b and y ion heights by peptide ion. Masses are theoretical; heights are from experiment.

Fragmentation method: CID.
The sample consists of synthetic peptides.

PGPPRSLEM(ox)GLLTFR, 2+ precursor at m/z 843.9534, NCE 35
252.13:5 (b3)
322.19:40 (y2)
349.19:6 (b4)
353.21:6 (b7++)
423.24:39 (y3)
427.23:14 (y7++)
491.24:5 (b9++)
491.75:5 (y8++)
505.29:64 (b5)
519.76:30 (b10++)
536.32:43 (y4)
548.30:9 (y9++)
576.30:39 (b11++)
591.81:13 (y10++)
592.32:30 (b6)
632.84:26 (b12++)
649.40:31 (y5)
669.86:23 (y11++)
683.36:40 (b13++)
705.40:79 (b7)
706.42:92 (y6)
718.39:28 (y12++)
756.90:28 (b14++)
766.92:98 (y13++)
795.43:75 (y14++)
834.45:1000 (b8)
853.46:130 (y7)
981.48:32 (b9)
982.50:28 (y8)
1038.50:31 (b10)
1095.59:36 (y9)
1151.59:65 (b11)
1182.62:76 (y10)
1264.67:72 (b12)
1338.72:10 (y11)
1365.72:17 (b13)
1435.77:2 (y12)
1512.79:79 (b14)
1532.83:1 (y13)
1589.85:3 (y14)

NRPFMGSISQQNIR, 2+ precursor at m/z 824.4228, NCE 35
271.15:215 (b2)
288.20:19 (y2)
368.20:20 (b3)
402.25:69 (y3)
452.23:17 (b8++)
473.26:12 (y8++)
495.74:42 (b9++)
515.27:47 (b4)
530.30:72 (y4)
567.29:51 (y10++)
623.80:102 (b11++)
646.31:91 (b5)
658.36:102 (y5)
680.82:126 (b12++)
689.35:194 (y12++)
703.33:96 (b6)
745.40:277 (y6)
767.40:137 (y13++)
790.37:120 (b7)
858.48:206 (y7)
903.45:201 (b8)
945.51:91 (y8)
990.48:86 (b9)
1002.53:432 (y9)
1118.54:158 (b10)
1133.57:222 (y10)
1246.60:78 (b11)
1280.64:40 (y11)
1360.64:172 (b12)
1377.69:1000 (y12)
1473.73:170 (b13)